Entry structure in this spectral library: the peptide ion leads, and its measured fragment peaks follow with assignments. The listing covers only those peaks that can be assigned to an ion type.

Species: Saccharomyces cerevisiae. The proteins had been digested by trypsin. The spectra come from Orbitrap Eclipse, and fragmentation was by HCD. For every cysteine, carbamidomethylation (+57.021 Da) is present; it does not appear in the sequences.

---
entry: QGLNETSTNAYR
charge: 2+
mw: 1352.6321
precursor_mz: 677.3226
peaks:
- mz: 175.119
  intensity: 338
  label: "y1"
- mz: 186.087
  intensity: 177
  label: "b2"
- mz: 282.146
  intensity: 131
  label: "b3-17"
- mz: 299.170
  intensity: 159
  label: "b3"
- mz: 523.264
  intensity: 139
  label: "y4"
- mz: 524.249
  intensity: 426
  label: "b5-18"
- mz: 624.310
  intensity: 153
  label: "y5"
- mz: 625.295
  intensity: 999
  label: "b6-18"
- mz: 668.317
  intensity: 874
  label: "p-18^2"
- mz: 711.343
  intensity: 511
  label: "y6"
- mz: 812.389
  intensity: 576
  label: "y7"
- mz: 813.381
  intensity: 172
  label: "b8-18"
- mz: 941.432
  intensity: 333
  label: "y8"
- mz: 1055.473
  intensity: 546
  label: "y9"
Posterior probability: 99%

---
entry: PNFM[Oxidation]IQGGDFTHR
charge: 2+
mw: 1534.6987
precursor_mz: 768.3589
peaks:
- mz: 175.118
  intensity: 240
  label: "y1"
- mz: 212.102
  intensity: 463
  label: "b2"
- mz: 359.171
  intensity: 395
  label: "b3"
- mz: 506.205
  intensity: 412
  label: "b4"
- mz: 560.292
  intensity: 333
  label: "y4"
- mz: 619.291
  intensity: 216
  label: "b5"
- mz: 662.812
  intensity: 174
  label: "y11^2"
- mz: 732.338
  intensity: 178
  label: "y6"
- mz: 736.355
  intensity: 458
  label: "p-64^2"
- mz: 736.857
  intensity: 520
  label: "p-64^2 iso1"
- mz: 789.363
  intensity: 999
  label: "y7"
- mz: 900.392
  intensity: 250
  label: "y8-17"
- mz: 917.420
  intensity: 754
  label: "y8"
- mz: 1030.504
  intensity: 705
  label: "y9"
- mz: 1113.540
  intensity: 143
  label: "y10-64"
- mz: 1114.548
  intensity: 163
  label: "y10-64 iso1"
- mz: 1260.606
  intensity: 178
  label: "y11-64"
Posterior probability: 90%

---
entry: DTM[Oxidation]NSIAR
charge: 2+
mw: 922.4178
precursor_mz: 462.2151
peaks:
- mz: 175.118
  intensity: 216
  label: "y1"
- mz: 189.086
  intensity: 313
  label: "a2"
- mz: 199.070
  intensity: 110
  label: "b2-18"
- mz: 217.081
  intensity: 129
  label: "b2"
- mz: 246.155
  intensity: 278
  label: "y2"
- mz: 346.106
  intensity: 99
  label: "b3-18"
- mz: 359.240
  intensity: 219
  label: "y3"
- mz: 446.272
  intensity: 455
  label: "y4"
- mz: 543.290
  intensity: 125
  label: "y5-17"
- mz: 560.315
  intensity: 999
  label: "y5"
- mz: 643.352
  intensity: 309
  label: "y6-64"
- mz: 707.350
  intensity: 319
  label: "y6"
Posterior probability: 99%